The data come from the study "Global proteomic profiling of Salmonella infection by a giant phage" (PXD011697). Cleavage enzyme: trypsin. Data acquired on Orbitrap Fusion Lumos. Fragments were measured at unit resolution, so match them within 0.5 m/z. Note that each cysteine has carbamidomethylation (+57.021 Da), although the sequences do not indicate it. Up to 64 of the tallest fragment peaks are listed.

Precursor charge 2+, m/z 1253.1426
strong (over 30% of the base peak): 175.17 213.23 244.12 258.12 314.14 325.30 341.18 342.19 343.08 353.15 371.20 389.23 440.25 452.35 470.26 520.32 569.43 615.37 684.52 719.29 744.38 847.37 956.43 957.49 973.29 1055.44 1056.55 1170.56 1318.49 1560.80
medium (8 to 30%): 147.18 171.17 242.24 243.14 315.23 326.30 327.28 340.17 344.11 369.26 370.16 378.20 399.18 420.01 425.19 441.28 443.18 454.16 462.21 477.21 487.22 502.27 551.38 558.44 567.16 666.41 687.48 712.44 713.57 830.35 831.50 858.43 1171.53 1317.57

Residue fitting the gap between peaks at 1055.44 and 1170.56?
The separation is 115.12, consistent with aspartate (D) at residue mass 115.03.

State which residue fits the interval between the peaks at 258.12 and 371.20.
Gap 113.08: leucine or isoleucine (L/I), residue mass 113.08.

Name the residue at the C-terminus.
Arginine, i.e. R.

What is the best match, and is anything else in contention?
EAGIVVDYVLEFDVPDELIVDR
Posterior probability: 0.99

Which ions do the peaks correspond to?
y(1) = 175.17; b(3) = 258.12; b(4)-H2O = 353.15; b(4) = 371.20; y(3) = 389.23; b(5) = 470.26; y(4) = 502.27; b(6)-H2O = 551.38; b(6) = 569.43; y(5) = 615.37; b(7)-H2O = 666.41; b(7) = 684.52; y(6) = 744.38; b(8)-NH3 or y(14)++ = 830.35; b(8) = 847.37; y(8) = 956.43; y(9) = 1055.44; y(9) isotope = 1056.55; y(10) = 1170.56; y(10) isotope = 1171.53; y(11) = 1317.57

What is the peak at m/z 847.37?
The peak at m/z 847.37 comes from b(8), that is, the first 8 residues (EAGIVVDY), charge 1+.